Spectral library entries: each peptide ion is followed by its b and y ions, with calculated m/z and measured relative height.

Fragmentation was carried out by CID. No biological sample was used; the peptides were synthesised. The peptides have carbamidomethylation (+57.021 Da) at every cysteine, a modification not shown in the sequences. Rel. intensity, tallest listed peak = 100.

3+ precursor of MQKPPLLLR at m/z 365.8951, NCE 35
354.742/100 = y6++
418.789/72 = y7++
482.819/38 = y8++
401.287/27 = y3+
708.477/14 = y6+
348.199/13 = b6++
260.106/10 = b2+
288.203/10 = y2+
243.131/5 = b4++
514.371/4 = y4+
291.657/3 = b5++
404.741/3 = b7++
611.424/3 = y5+
201.147/2 = y3++
306.216/2 = y5++
175.119/1 = y1+
485.254/1 = b4+

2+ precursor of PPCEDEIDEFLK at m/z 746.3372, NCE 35
697.811/100 = y11++
956.367/90 = b8+
536.308/68 = y4+
1085.409/45 = b9+
599.213/37 = b5+
728.256/27 = b6+
841.340/27 = b7+
893.461/26 = y7+
1232.478/24 = b10+
407.265/22 = y3+
649.284/20 = y10++
651.335/20 = y5+
1345.562/16 = b11+
1008.488/15 = y8+
1137.531/14 = y9+
484.186/13 = b4+
1297.562/13 = y10+
764.419/12 = y6+
260.197/11 = y2+
1394.614/8 = y11+
355.143/5 = b3+
447.234/4 = y7++
504.748/2 = y8++
569.269/1 = y9++

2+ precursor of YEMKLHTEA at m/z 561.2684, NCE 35
552.249/100 = b4+
516.745/51 = b8++
829.424/30 = y7+
293.113/19 = b2+
802.392/14 = b6+
415.215/11 = y7++
698.383/7 = y6+
457.204/6 = y4+
903.439/6 = b7+
452.223/5 = b7++
320.145/4 = y3+
479.737/4 = y8++
424.154/3 = b3+
570.288/3 = y5+
665.333/3 = b5+
958.466/2 = y8+

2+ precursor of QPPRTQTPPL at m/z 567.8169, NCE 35
326.207/100 = y3+
229.155/14 = y2+
427.255/6 = y4+
809.426/4 = b7+
909.515/3 = y8+
455.261/2 = y8++
502.270/2 = b9++

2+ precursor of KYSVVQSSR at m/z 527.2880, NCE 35
925.474/100 = y8+
762.410/94 = y7+
576.310/29 = y5+
477.242/19 = y4+
292.166/15 = b2+
675.378/14 = y6+
478.266/12 = b4+
577.334/12 = b5+
349.183/8 = y3+
463.241/6 = y8++
396.716/4 = b7++
705.393/4 = b6+
792.425/4 = b7+
879.457/4 = b8+
175.119/3 = y1+
262.151/3 = y2+
379.198/3 = b3+
338.193/2 = y6++
381.709/1 = y7++
440.232/1 = b8++

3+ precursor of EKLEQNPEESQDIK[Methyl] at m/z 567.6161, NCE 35
480.238/100 = y8++
733.373/73 = y6+
604.330/43 = y5+
484.738/33 = b8++
714.318/33 = b12++
549.259/29 = b9++
742.373/27 = b6+
274.213/24 = y2+
770.860/21 = b13++
537.259/20 = y9++
722.352/13 = y12++
959.468/12 = y8+
517.298/10 = y4+
389.239/9 = y3+
601.288/8 = y10++
592.775/7 = b10++
628.330/7 = b5+
371.229/6 = b3+
656.804/6 = b11++
367.190/5 = y6++
862.415/5 = y7+
302.669/4 = y5++
500.271/4 = b4+
665.810/4 = y11++
968.468/4 = b8+
420.217/3 = b7++
161.128/1 = y1+
258.145/1 = b2+
1097.511/1 = b9+

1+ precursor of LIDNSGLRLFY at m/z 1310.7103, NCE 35
969.515/100 = y8+
869.484/10 = b8+
1129.636/8 = b10+
855.472/4 = y7+
1084.542/4 = y9+
982.568/3 = b9+
768.440/2 = y6+
598.335/1 = y4+
711.419/1 = y5+

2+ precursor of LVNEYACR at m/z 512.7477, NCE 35
812.336/100 = y6+
406.187/42 = y3+
569.250/23 = y4+
213.160/19 = b2+
456.245/17 = b4+
698.293/15 = y5+
327.203/7 = b3+
335.150/7 = y2+
619.309/6 = b5+
690.346/4 = b6+
911.404/3 = y7+
175.119/2 = y1+
850.376/2 = b7+

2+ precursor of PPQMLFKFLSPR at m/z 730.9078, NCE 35
682.381/100 = y11++
595.326/32 = b10++
894.520/32 = y7+
619.356/24 = y5+
1007.604/20 = y8+
1138.644/20 = y9+
747.451/18 = y6+
567.296/10 = b5+
842.459/10 = b7+
633.855/9 = y10++
359.204/8 = y3+
714.364/8 = b6+
1266.703/8 = y10+
454.212/7 = b4+
472.288/7 = y4+
1102.612/7 = b9+
323.171/5 = b3+
1189.644/5 = b10+
272.172/4 = y2+
569.826/4 = y9++
1363.755/4 = y11+
989.528/3 = b8+
643.852/2 = b11++
504.305/1 = y8++
1286.697/1 = b11+

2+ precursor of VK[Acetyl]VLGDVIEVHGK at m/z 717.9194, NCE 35
1165.658/100 = y11+
1066.589/99 = y10+
953.505/89 = y9+
369.250/46 = b3+
270.181/44 = b2+
682.388/25 = y6+
569.304/23 = y5+
781.457/20 = y7+
1231.704/19 = b11+
341.193/18 = y3+
896.484/18 = y8+
668.385/16 = y12++
440.262/14 = y4+
482.334/14 = b4+
995.577/14 = b9+
1094.646/14 = b10+
654.382/12 = b6+
753.451/11 = b7+
866.535/11 = b8+
583.332/5 = y11++
539.355/4 = b5+
616.356/3 = b11++
1288.726/3 = b12+
644.867/2 = b12++

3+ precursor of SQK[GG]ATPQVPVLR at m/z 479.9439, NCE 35
404.756/100 = y7++
242.666/65 = y4++
484.324/65 = y4+
611.867/59 = y10++
630.321/43 = b5+
428.220/36 = b7++
455.279/32 = y8++
583.393/31 = y5+
458.236/26 = b3+
387.271/20 = y3+
954.500/13 = b8+
288.203/11 = y2+
216.098/9 = b2+
292.200/9 = y5++
529.273/9 = b4+
855.432/9 = b7+
175.119/8 = y1+
575.814/6 = b10++
315.664/5 = b5++
632.356/5 = b11++
711.451/5 = y6+
356.229/4 = y6++
364.190/4 = b6++
808.504/4 = y7+
490.798/3 = y9++
526.280/3 = b9++
229.622/2 = b3++
675.896/2 = y11++
727.373/2 = b6+

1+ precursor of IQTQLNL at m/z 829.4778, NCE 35
584.340/100 = b5+
698.383/72 = b6+
588.335/59 = y5+
471.256/34 = b4+
343.198/19 = b3+
487.287/13 = y4+
359.229/10 = y3+
716.394/8 = y6+
242.150/4 = b2+